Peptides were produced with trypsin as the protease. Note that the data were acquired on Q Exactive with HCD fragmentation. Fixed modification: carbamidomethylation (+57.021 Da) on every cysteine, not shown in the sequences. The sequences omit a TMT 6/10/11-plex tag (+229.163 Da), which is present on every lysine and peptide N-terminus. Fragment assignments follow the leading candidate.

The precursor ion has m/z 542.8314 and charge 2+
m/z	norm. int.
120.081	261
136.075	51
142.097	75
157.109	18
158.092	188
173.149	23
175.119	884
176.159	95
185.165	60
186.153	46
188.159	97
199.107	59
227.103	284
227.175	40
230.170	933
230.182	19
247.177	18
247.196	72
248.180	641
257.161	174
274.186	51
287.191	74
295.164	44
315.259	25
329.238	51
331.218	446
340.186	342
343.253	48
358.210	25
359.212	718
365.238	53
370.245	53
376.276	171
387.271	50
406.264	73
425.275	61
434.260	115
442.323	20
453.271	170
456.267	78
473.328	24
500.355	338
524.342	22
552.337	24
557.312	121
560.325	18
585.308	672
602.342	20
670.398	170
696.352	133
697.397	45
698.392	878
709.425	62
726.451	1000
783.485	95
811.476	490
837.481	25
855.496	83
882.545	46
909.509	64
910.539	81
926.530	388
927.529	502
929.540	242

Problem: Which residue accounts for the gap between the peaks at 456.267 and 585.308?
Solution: Measured gap 129.041 versus residue mass 129.043: a match to glutamate (E).

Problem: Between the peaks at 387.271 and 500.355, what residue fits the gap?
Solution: The interval measures 113.084 and matches leucine or isoleucine (L/I), residue mass 113.084.

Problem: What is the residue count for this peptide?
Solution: 7 residues in total.

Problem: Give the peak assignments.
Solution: 175.119 (y1 +R), 274.186 (y2 +V), 387.271 (y3 +L), 500.355 (y4 +L), 726.451 (y6 +PE), 359.212 (b1 +E), 456.267 (b2 +P), 585.308 (b3 +E), 698.392 (b4 +L), 811.476 (b5 +L), 910.539 (b6 +V), 157.109 (y1-H2O), 158.092 (y1-NH3), 257.161 (y2-NH3), 370.245 (y3-NH3), 709.425 (y6-NH3), 331.218 (a1), 557.312 (a3), 670.398 (a4), 783.485 (a5), 882.545 (a6), 199.107 (internal PE-CO), 227.103 (internal PE), 227.175 (internal LL), 340.186 (internal PEL), 453.271 (internal PELL), 552.337 (internal PELLV), 230.170 (tag ion)

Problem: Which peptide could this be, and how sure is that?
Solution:
1. EPELLVR [99%]

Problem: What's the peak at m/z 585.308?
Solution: The peak at m/z 585.308 is the ion b3, which here means the first 3 residues (EPE), charge 1+.

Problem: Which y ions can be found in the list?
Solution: y1, y2, y3, y4 and y6.

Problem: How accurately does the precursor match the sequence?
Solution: With a calculated m/z of 542.8318, the error comes to -0.8 ppm.

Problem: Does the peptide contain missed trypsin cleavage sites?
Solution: Zero missed sites.